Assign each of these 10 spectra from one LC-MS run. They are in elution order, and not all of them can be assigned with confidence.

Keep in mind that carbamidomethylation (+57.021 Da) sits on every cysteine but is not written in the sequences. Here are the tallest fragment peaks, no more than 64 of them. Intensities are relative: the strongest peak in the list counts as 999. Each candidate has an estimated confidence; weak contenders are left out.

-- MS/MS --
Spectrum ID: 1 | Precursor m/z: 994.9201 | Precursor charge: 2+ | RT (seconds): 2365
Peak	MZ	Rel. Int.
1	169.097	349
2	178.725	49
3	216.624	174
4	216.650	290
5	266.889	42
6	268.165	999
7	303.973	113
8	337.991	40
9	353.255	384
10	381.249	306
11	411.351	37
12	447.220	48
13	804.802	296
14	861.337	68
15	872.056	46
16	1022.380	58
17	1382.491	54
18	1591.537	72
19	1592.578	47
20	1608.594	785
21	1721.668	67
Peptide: PAVIPECAEEDDSENGEK [0.90]
Modifications: only the fixed ones
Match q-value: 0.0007
Order not shown by the fragments: P1-A2, P5-E6, C7-E9, E10-E14, N15-K18
Peak identities: y4 = 447.220 | y9 = 1022.380 | y12 = 1382.491 | y14 = 1608.594 | y14 2+ = 804.802 | y15 = 1721.668 | y15 2+ = 861.337 | b2 = 169.097 | b3 = 268.165 | b4 = 381.249 | a4 = 353.255

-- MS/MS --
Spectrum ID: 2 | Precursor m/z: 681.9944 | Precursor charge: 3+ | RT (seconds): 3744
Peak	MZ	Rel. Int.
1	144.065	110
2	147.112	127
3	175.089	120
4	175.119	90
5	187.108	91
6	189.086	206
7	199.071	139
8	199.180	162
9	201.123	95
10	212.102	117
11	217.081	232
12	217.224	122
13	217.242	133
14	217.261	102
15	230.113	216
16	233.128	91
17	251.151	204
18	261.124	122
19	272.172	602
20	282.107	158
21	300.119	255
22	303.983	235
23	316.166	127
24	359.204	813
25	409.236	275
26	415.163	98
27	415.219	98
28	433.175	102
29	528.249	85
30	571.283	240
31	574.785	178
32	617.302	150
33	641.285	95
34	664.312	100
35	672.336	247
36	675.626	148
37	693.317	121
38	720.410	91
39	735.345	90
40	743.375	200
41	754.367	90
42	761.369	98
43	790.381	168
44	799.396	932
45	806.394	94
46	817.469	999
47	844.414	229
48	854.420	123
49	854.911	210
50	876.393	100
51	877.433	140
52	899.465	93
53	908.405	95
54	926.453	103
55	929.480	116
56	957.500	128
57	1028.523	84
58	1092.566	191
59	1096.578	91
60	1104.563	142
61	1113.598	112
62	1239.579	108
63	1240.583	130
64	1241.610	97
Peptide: DTTQPCVHFLTATPDPSR as its M+1 isotope [0.99]
Modifications: only the fixed ones
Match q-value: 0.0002
Order not shown by the fragments: D1-T2, T3-Q4, P5-V7, P14-D15, P16-S17
Peak identities: y1 = 175.119 | y3 = 359.204 | y5 = 571.283 | y6 = 672.336 | y7 = 743.375 | y8 = 844.414 | y9 = 957.500 | y10 = 1104.563 | y11 = 1241.610 | y14 2+ = 799.396 | b2 = 217.081 | y14-H2O 2+ = 790.381 | y15-H2O 2+ = 854.420 | y15-NH3 2+ = 854.911 | b2-H2O = 199.071 | b3-H2O = 300.119 | a2 = 189.086 | PCVHF internal = 641.285 | PCVHFL internal = 754.367

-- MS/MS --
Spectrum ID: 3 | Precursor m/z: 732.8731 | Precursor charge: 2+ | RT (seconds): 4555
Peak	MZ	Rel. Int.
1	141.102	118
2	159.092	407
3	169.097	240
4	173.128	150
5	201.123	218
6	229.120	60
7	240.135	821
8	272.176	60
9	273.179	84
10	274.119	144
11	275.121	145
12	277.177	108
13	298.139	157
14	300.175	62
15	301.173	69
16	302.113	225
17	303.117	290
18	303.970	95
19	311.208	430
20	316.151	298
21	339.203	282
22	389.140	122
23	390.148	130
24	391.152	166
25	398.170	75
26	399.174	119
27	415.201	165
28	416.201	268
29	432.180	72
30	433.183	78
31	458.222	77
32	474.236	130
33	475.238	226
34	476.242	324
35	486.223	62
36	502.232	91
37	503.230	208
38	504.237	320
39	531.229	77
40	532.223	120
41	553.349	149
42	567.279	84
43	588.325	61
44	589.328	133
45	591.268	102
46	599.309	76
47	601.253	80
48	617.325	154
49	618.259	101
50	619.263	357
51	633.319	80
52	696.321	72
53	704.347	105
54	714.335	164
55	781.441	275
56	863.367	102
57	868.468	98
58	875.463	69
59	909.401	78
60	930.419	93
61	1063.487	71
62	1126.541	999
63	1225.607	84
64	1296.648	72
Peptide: PAAVPVSFEFSDAK [0.85]; something unlisted [0.15]
Modifications: none
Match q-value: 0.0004
Order not shown by the fragments: P1-A2, P5-V6, S7-F8, F10-K14
Peak identities: y5 = 567.279 | y6 = 696.321 | y8 = 930.419 | y10 = 1126.541 | y11 = 1225.607 | y12 = 1296.648 | b2 = 169.097 | b3 = 240.135 | b4 = 339.203 | y2-NH3 = 201.123 | y3-NH3 = 316.151 | a2 = 141.102 | a4 = 311.208

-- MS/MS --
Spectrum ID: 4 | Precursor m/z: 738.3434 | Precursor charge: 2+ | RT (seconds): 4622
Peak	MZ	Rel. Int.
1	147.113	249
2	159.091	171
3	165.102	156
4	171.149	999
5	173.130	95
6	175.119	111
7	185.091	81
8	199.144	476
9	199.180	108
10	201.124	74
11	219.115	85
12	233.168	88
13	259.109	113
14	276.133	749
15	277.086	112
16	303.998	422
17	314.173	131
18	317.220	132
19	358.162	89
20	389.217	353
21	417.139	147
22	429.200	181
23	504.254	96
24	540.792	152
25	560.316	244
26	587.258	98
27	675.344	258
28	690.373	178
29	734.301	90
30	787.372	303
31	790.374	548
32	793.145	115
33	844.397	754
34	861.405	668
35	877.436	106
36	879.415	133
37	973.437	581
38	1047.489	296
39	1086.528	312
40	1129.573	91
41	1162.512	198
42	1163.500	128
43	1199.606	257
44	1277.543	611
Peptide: VVDDWAN(deam)DGWGLK [0.99]
Modifications: deamidation on N7
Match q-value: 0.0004
Order not shown by the fragments: G9-W10, G11-L12
Peak identities: y1 = 147.113 | y3 = 317.220 | y5 = 560.316 | y6 = 675.344 | y7 = 790.374 | y8 = 861.405 | y9 = 1047.489 | y10 = 1162.512 | y11 = 1277.543 | b2 = 199.144 | b3 = 314.173 | b4 = 429.200 | y8-NH3 = 844.397 | a2 = 171.149 | DDW internal = 417.139 | Imm-W = 159.091

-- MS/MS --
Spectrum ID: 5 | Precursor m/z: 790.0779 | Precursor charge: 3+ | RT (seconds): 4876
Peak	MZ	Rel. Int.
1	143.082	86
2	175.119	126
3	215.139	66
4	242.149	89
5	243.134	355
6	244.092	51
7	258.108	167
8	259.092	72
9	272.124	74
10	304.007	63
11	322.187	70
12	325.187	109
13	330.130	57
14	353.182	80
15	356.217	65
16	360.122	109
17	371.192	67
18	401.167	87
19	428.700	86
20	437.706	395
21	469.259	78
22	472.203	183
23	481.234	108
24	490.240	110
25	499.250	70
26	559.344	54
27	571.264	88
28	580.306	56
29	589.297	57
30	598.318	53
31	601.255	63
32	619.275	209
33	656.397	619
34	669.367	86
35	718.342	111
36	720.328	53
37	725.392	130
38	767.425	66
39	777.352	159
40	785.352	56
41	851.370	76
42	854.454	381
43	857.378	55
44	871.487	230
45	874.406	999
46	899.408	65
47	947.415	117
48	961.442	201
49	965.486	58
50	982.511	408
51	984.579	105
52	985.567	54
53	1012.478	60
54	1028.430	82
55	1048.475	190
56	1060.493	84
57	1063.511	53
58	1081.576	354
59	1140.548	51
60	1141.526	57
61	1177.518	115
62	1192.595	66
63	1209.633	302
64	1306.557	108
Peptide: M(ox)AGVEQREGAIQVQGQSLFFR as its M+1 isotope [0.90]
Modifications: oxidation on M1
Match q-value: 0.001
Order not shown by the fragments: M1-I11, G15-Q16, S17-L18
Peak identities: y1 = 175.119 | y2 = 322.187 | y3 = 469.259 | y5 = 669.367 | y7 = 854.454 | y8 = 982.511 | y9 = 1081.576 | y10 = 1209.633 | y8-NH3 = 965.486 | y10-NH3 = 1192.595 | b8-H2O = 899.408 | b11-H2O = 1140.548 | b11-NH3 = 1141.526 | b11-NH3 2+ = 571.264 | GAI internal = 242.149 | EGA internal = 258.108 | EGAI internal = 371.192

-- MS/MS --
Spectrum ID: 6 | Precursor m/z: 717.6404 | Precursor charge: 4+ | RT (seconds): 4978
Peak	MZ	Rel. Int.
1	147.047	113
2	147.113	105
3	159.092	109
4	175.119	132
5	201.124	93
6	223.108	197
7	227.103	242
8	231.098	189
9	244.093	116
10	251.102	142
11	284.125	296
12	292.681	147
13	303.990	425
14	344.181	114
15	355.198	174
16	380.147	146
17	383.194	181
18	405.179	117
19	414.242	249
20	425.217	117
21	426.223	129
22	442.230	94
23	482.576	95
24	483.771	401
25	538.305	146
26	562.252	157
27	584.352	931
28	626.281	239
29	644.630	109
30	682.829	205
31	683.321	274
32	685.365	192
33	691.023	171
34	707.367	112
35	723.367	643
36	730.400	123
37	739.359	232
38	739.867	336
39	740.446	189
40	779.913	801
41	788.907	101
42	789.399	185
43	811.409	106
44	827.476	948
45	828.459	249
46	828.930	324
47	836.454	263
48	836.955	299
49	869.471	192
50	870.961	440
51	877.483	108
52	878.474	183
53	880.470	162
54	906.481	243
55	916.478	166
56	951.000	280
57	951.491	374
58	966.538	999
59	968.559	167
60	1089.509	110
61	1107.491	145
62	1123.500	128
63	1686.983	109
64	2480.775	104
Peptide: NLTHFGVVHGPSAQLLSAAPEGVPLAQR as its M+1 isotope [0.90]
Modifications: none
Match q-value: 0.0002
Order not shown by the fragments: N1-L2, T3-Q14, S17-A19, G22-V23, P24-Q27
Peak identities: y1 = 175.119 | y5 = 584.352 | y5 2+ = 292.681 | y7 = 740.446 | y8 = 869.471 | y9 = 966.538 | y9 2+ = 483.771 | y26 3+ = 880.470 | b14 2+ = 723.367 | b14 3+ = 482.576 | b15 2+ = 779.913 | b16 2+ = 836.454 | b19 2+ = 951.000 | b8-NH3 2+ = 426.223 | b17-H2O 2+ = 870.961 | b18-H2O 2+ = 906.481 | PEG internal = 284.125 | PEGV internal = 383.194 | b16 2+ M+1 = 836.955

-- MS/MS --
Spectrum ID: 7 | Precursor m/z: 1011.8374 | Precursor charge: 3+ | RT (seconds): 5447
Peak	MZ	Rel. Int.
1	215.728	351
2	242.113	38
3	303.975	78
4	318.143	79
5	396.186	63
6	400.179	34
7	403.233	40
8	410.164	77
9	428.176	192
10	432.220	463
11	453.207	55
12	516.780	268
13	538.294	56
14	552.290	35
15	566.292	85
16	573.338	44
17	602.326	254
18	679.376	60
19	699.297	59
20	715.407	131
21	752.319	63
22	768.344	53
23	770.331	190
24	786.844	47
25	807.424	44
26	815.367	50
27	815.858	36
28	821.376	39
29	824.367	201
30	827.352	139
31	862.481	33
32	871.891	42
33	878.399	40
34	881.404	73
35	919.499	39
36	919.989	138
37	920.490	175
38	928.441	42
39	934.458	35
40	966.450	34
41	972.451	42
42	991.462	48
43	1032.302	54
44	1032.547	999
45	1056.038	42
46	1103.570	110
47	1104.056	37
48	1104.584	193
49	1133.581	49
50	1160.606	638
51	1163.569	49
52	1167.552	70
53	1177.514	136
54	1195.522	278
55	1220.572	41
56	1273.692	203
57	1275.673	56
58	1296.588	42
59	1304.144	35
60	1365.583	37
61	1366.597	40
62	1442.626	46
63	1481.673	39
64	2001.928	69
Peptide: GPSGEP(ox)GTAGPP(ox)GTP(ox)GPQGLLGAP(ox)GFLGLP(ox)GSR [0.70]; something unlisted [0.30]
Peak identities: y4 = 432.220 | y6 = 602.326 | y7 = 715.407 | y8 = 862.481 | y9 = 919.499 | y10 = 1032.547 | y10 2+ = 516.780 | y11 = 1103.570 | y11 2+ = 552.290 | y12 = 1160.606 | y13 = 1273.692 | y19 2+ = 919.989 | b3 = 242.113 | b5 = 428.176 | b8 = 699.297 | b9 = 770.331 | b10 = 827.352 | b14 = 1195.522 | b16 = 1365.583 | b23 = 2001.928 | b5-H2O = 410.164 | b9-H2O = 752.319 | b14-H2O = 1177.514 | P(ox)GF internal = 318.143 | P(ox)GPQ internal = 396.186 | P(ox)GPQG internal = 453.207 | P(ox)GPQGL internal = 566.292 | y19 2+ M+1 = 920.490 | b16 M+1 = 1366.597

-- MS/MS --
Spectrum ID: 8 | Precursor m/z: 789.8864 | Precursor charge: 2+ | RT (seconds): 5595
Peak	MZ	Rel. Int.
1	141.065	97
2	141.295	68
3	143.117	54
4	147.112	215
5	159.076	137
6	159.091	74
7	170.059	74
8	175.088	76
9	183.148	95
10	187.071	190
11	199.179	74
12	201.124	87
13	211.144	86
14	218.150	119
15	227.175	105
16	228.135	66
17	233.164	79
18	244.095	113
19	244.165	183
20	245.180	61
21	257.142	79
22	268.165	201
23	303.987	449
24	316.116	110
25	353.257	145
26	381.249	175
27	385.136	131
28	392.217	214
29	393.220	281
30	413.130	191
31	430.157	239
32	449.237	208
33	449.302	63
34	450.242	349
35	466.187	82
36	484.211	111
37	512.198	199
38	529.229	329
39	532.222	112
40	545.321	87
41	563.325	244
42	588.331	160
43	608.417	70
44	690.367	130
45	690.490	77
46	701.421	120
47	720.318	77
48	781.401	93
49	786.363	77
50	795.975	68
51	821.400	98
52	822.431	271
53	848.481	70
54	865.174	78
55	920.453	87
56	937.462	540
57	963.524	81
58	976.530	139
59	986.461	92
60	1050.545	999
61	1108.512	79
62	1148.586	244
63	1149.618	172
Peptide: N(deam)AENVIDSFQEIAK [0.95]
Modifications: deamidation on N1
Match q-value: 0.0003
Order not shown by the fragments: N1-A2, S8-F9, Q10-I12
Peak identities: y1 = 147.112 | y2 = 218.150 | y5 = 588.331 | y7 = 822.431 | y8 = 937.462 | y9 = 1050.545 | y10 = 1149.618 | b2 = 187.071 | b3 = 316.116 | b4 = 430.157 | b5 = 529.229 | y2-NH3 = 201.124 | b4-NH3 = 413.130 | b5-NH3 = 512.198 | a2 = 159.076

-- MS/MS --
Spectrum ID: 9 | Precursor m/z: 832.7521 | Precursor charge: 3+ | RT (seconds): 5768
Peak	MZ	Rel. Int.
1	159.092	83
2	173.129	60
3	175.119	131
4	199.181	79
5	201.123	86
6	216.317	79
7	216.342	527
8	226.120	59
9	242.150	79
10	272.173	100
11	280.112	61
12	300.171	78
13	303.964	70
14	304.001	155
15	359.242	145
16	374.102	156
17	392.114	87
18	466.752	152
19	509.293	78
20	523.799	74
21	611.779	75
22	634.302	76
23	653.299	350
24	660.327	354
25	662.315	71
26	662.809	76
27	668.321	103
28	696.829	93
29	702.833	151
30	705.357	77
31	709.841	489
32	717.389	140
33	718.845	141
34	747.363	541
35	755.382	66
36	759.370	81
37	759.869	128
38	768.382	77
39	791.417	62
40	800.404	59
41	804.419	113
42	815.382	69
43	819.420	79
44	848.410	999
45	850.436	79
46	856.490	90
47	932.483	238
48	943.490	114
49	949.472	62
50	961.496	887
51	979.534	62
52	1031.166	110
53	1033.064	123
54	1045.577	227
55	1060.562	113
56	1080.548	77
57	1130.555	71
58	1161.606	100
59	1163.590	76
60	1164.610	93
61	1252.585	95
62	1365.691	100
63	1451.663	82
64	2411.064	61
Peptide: no peptide assigned

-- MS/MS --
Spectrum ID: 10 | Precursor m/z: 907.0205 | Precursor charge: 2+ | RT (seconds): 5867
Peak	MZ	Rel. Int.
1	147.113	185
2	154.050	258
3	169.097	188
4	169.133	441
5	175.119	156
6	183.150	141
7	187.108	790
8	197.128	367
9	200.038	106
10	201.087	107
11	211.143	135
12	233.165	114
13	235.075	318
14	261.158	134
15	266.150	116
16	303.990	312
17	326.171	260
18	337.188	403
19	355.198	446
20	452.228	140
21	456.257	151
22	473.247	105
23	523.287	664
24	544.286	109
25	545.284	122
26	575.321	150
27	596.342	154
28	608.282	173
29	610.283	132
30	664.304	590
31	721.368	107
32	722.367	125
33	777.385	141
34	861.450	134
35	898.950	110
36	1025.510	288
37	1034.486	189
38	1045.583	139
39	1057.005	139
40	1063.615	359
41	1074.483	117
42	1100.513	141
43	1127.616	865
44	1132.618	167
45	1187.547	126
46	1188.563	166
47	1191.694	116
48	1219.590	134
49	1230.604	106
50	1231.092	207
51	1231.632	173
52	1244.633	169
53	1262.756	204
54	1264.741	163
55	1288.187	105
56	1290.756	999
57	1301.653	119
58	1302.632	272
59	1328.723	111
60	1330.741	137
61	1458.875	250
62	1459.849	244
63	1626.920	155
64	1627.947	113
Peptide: ARLDPAALAAQLVPAPAPA [0.75]; something unlisted [0.25]
Peak identities: y2 = 187.108 | y4 = 355.198 | y6 = 523.287 | b4 = 456.257 | b12 = 1191.694 | b12 2+ = 596.342 | b13 = 1290.756 | b17 = 1626.920 | y2-H2O = 169.097 | y4-H2O = 337.188 | a13 = 1262.756 | PAP internal = 266.150 | LDP internal = 326.171

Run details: In terms of species, the sample is from Bos taurus. Tissue homogenised with beads, protein extracted and digested with the PreOmics iST kit; peptides in 3% acetonitrile/0.1% formic acid analysed by label-free nanoLC-MS/MS on an M-Class UPLC coupled to a Q Exactive HF-X; MaxQuant/Andromeda search. The proteins underwent trypsin digestion. Spectra were acquired by HCD fragmentation.